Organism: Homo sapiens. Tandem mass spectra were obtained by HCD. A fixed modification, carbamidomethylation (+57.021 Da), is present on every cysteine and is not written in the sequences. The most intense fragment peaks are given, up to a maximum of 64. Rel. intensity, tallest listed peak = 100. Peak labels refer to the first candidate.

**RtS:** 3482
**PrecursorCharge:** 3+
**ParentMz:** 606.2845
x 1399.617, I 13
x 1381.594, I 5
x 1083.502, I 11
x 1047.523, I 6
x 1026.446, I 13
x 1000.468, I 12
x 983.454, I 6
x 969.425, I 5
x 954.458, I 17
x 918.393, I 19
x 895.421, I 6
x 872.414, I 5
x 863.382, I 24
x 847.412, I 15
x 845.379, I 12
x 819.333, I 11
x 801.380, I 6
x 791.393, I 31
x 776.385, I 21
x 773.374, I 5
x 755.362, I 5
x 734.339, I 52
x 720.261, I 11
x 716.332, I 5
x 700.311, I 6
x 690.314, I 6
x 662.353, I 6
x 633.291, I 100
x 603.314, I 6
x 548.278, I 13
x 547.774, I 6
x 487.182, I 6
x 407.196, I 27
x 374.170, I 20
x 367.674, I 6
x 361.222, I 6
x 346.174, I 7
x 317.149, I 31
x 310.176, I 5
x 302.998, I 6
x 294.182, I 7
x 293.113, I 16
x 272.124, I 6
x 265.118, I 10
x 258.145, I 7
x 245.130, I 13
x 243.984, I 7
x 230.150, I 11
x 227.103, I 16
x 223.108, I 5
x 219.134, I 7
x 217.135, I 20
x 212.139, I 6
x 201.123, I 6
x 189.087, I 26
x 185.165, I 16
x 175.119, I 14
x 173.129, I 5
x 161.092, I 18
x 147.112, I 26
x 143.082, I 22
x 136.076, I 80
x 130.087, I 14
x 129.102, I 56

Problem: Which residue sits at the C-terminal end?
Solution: Lysine (K)

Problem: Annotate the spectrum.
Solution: 147.11 = y1+ +K | 407.20 = y3+ +ME | 633.29 = y5+ +PE | 317.15 = y5++ | 734.34 = y6+ +T | 367.67 = y6++ | 863.38 = y7+ +E | 1026.45 = y8+ +Y | 1399.62 = y11+ +PFE | 700.31 = y11++ | 189.09 = b2+ +ST | 258.15 = b5++ +TKP | 662.35 = b6+ +F | 791.39 = b7+ +E | 954.46 = b8+ +Y | 1083.50 = b9+ +E | 129.10 = y1-H2O+ | 130.09 = y1-NH3+ | 716.33 = y6-H2O+ | 845.38 = y7-H2O+ | 1381.59 = y11-H2O+ | 272.12 = b3-H2O+ | 161.09 = a2+ | 212.14 = int TK-H2O | 217.14 = int PF-CO | 227.10 = int PE | 230.15 = int TK | 245.13 = int PF | 265.12 = int EY-CO | 293.11 = int EY | 374.17 = int PFE | 136.08 = imm. Y

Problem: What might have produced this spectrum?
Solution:
1) STTKPFEYETPEMEK [99%]

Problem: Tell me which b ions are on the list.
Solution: b2, b5, b6, b7, b8 and b9.

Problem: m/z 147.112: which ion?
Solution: m/z 147.112 is due to y1+, that is, the last residue (K), charge 1+.